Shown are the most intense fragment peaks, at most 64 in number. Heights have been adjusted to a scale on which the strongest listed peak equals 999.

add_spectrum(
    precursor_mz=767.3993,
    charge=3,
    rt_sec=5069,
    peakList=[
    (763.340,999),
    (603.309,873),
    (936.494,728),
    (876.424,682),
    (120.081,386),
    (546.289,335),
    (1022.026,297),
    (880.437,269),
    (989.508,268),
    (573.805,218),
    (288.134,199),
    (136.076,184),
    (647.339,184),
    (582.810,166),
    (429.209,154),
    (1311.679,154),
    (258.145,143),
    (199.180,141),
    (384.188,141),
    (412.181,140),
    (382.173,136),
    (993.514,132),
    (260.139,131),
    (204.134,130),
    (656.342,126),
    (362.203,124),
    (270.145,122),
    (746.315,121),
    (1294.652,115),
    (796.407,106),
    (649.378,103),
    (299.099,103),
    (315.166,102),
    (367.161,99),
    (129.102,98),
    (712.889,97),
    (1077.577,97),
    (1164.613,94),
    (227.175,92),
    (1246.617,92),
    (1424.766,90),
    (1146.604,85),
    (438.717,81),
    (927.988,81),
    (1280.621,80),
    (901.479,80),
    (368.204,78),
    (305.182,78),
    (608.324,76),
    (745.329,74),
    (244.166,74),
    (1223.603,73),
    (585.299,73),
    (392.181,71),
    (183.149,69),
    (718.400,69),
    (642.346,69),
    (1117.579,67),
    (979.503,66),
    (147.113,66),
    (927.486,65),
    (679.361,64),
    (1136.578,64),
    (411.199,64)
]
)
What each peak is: [(147.113, "y1"), (204.134, "y2"), (305.182, "y3"), (362.203, "y4"), (546.289, "y6"), (603.309, "y7"), (763.340, "y8"), (382.173, "y8++"), (876.424, "y9"), (438.717, "y9++"), (989.508, "y10"), (1136.578, "y11"), (1223.603, "y12"), (1294.652, "y13"), (936.494, "y18++"), (993.514, "y19++"), (1022.026, "y20++"), (258.145, "b3"), (315.166, "b4"), (429.209, "b5"), (796.407, "b8"), (1077.577, "b11"), (1164.613, "b12"), (582.810, "b12++"), (1311.679, "b13"), (656.342, "b13++"), (1424.766, "b14"), (712.889, "b14++"), (129.102, "y1-H2O"), (585.299, "y7-H2O"), (745.329, "y8-H2O"), (746.315, "y8-NH3"), (927.486, "y18-H2O++"), (927.988, "y18-NH3++"), (411.199, "b5-H2O"), (412.181, "b5-NH3"), (1146.604, "b12-H2O"), (573.805, "b12-H2O++"), (647.339, "b13-H2O++"), (199.180, "internal LL-CO"), (227.175, "internal LL"), (368.204, "internal PNR"), (649.378, "internal PNRPIA"), (120.081, "immonium F")]
Candidate: SGLGNPNRPIASFLLC(+57.02)GPSGTGK (prob. 99%)
Mods: carbamidomethylation on C16; Chemical formula: C99H162N30O31S; Monoisotopic mass: 2299.1743 Da; Precursor error: +0.8 ppm; Explained intensity: 80%; Source protein: Heat shock protein (A0A0F7SVV0); Residues: 612-634; Taxon: Phaffia rhodozyma; Stretches of unproven order: S1-L3, P6-R8, P9-I10, P18-S19

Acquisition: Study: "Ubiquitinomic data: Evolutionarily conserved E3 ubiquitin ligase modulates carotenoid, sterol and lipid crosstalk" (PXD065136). The sample was prepared from Phaffia rhodozyma. Conditions of this sample: strain: CBS 6938; genotype: wild type; material: cells; time: 12 h culture; extract: K-ε-GG ubiquitin remnant peptide enrichment. The protein sample was treated with trypsin for digestion. Acquired on Q Exactive HF-X with HCD.